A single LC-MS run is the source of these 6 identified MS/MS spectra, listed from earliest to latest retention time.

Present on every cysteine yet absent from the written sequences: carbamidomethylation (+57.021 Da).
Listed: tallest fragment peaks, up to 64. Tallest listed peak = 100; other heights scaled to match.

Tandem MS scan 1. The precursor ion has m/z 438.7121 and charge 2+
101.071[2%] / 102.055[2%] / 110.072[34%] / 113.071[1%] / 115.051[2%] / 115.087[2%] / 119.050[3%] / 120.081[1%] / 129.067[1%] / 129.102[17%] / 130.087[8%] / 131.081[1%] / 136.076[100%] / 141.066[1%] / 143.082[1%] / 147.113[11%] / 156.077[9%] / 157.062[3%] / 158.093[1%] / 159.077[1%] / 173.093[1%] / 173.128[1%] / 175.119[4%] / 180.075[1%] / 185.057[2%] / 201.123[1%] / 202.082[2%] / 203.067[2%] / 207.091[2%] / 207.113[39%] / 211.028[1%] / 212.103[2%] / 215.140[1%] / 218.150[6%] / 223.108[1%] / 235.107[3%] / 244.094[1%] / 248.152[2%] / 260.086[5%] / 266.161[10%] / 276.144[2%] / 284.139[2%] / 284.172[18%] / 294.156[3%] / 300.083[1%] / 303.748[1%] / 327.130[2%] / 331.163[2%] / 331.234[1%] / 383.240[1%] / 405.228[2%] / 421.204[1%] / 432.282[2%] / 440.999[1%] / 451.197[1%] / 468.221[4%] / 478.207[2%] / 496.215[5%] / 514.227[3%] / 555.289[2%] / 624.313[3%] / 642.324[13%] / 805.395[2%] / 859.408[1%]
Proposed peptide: AYSDGVHK - near certain
Peak identities: {"110.072": "imm. H", "129.102": "y1-H2O", "130.087": "y1-NH3", "136.076": "imm. Y", "147.113": "y1", "185.057": "int. SD-H2O", "203.067": "int. SD", "207.113": "a2", "235.107": "b2", "260.086": "int. SDG", "266.161": "y2-H2O", "284.172": "y2", "294.156": "int. GVH", "383.240": "y3", "555.289": "y5", "624.313": "y6-H2O", "642.324": "y6"}

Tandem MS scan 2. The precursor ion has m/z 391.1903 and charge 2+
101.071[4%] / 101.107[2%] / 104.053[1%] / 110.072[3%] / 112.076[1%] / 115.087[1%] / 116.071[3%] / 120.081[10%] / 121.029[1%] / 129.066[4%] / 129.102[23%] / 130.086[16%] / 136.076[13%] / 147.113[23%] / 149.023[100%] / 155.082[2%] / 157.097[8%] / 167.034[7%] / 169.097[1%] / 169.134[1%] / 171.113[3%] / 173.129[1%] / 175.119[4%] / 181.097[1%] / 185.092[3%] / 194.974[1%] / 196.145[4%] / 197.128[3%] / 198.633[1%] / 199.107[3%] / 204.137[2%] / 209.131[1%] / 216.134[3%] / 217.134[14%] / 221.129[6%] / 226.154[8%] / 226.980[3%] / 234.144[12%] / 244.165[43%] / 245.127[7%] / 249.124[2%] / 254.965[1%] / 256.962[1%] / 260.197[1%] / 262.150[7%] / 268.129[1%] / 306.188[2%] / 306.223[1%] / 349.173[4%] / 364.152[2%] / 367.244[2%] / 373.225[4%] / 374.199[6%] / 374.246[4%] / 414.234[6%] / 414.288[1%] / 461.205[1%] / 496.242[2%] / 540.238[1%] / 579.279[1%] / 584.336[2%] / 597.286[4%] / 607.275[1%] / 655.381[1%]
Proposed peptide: SPTFDSK - near certain
Peak identities: {"101.107": "imm. K", "120.081": "imm. F", "129.102": "y1-H2O", "130.086": "y1-NH3", "147.113": "y1", "157.097": "a2", "185.092": "b2", "216.134": "y2-H2O", "234.144": "y2", "268.129": "b3-H2O", "349.173": "y3", "364.152": "int. TFD", "461.205": "int. PTFD", "496.242": "y4", "579.279": "y5-H2O", "597.286": "y5"}

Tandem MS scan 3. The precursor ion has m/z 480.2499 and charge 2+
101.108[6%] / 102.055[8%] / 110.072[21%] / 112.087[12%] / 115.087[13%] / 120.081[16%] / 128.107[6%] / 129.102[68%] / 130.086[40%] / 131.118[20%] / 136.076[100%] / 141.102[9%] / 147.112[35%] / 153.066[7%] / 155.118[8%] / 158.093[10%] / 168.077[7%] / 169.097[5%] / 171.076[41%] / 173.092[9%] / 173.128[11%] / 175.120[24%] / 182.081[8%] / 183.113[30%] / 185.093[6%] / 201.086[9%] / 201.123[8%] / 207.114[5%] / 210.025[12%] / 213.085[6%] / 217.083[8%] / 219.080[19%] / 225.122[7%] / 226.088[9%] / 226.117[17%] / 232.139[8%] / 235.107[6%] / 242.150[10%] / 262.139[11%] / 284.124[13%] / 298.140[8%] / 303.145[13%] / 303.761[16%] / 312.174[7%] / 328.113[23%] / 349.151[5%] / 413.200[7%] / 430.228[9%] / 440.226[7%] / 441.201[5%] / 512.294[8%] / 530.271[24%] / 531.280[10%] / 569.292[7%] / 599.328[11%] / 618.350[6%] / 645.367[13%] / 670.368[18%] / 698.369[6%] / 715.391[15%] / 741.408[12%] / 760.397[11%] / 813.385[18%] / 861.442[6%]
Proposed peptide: [-17.0265]-QVYRPADK - very likely
Peak identities: {"101.108": "imm. K", "112.087": "imm. R-NH3", "129.102": "y1-H2O", "130.086": "y1-NH3", "136.076": "imm. Y", "147.112": "y1", "183.113": "a2", "262.139": "y2", "284.124": "int. PAD", "413.200": "y4-NH3", "430.228": "y4", "440.226": "int. RPAD", "530.271": "b4", "813.385": "b7"}

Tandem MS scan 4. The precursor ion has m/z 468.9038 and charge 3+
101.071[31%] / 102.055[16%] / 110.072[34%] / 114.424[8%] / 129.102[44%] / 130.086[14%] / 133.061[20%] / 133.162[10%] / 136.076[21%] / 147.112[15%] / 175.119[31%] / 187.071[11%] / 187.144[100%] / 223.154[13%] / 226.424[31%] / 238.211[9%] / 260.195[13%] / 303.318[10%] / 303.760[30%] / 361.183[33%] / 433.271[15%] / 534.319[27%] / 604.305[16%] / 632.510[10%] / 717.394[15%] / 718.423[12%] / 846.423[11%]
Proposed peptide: TIADGTEIKDGER - very likely
Peak identities: {"102.055": "imm. E", "175.119": "y1", "187.144": "a2", "361.183": "y3", "604.305": "y5", "717.394": "y6", "846.423": "y7"}

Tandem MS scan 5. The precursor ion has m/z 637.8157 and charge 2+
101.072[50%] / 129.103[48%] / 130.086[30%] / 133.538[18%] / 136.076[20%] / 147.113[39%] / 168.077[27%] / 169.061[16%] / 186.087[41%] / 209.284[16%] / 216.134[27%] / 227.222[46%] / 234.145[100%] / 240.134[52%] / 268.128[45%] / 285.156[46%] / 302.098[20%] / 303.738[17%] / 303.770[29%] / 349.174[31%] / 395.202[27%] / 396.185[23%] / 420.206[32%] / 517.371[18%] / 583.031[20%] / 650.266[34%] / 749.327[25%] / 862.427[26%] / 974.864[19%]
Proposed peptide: QGVQLVDDADSK - near certain
Peak identities: {"101.072": "a1", "129.103": "y1-H2O", "130.086": "y1-NH3", "147.113": "y1", "168.077": "b2-H2O", "169.061": "b2-NH3", "186.087": "b2", "216.134": "y2-H2O", "234.145": "y2", "268.128": "b3-NH3", "285.156": "b3", "302.098": "int. DDA", "349.174": "y3", "395.202": "b4-H2O", "396.185": "b4-NH3", "420.206": "y4", "650.266": "y6", "749.327": "y7", "862.427": "y8"}

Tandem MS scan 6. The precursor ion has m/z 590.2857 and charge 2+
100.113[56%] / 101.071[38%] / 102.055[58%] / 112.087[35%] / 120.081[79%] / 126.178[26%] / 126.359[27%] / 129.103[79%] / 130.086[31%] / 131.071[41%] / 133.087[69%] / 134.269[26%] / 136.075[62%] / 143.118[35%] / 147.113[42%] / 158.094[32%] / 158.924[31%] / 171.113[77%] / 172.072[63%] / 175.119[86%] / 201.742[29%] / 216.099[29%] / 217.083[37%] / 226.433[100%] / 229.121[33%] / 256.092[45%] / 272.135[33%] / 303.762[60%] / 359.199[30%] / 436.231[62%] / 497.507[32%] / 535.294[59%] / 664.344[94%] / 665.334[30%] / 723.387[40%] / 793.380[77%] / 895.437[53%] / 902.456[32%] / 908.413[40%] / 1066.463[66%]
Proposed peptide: LGTDEEVFNR - near certain
Peak identities: {"102.055": "imm. E", "112.087": "imm. R-NH3", "120.081": "imm. F", "143.118": "a2", "158.094": "y1-NH3", "171.113": "b2", "175.119": "y1", "272.135": "y2-NH3", "436.231": "y3", "535.294": "y4", "664.344": "y5", "793.380": "y6", "908.413": "y7", "1066.463": "y9"}

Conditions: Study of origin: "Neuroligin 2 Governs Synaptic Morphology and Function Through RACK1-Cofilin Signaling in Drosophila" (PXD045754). The sample comes from Drosophila melanogaster. The study asks how Drosophila Neuroligin 2 (DNlg2) controls F-actin assembly at the neuromuscular junction. Mass spectrometry was used to find DNlg2-interacting proteins. One experiment used GFP-Trap pull-down of EGFP-tagged DNlg2 against a GFP-only control. The other used GST pull-downs of the extracellular and intracellular DNlg2 fragments incubated with adult fly head lysate. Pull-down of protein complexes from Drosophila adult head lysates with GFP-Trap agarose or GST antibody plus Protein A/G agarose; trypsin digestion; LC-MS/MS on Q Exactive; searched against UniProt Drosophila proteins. Sample details: extract: affinity pull-down. Proteins were cut into peptides with trypsin. These are HCD spectra acquired on Q Exactive.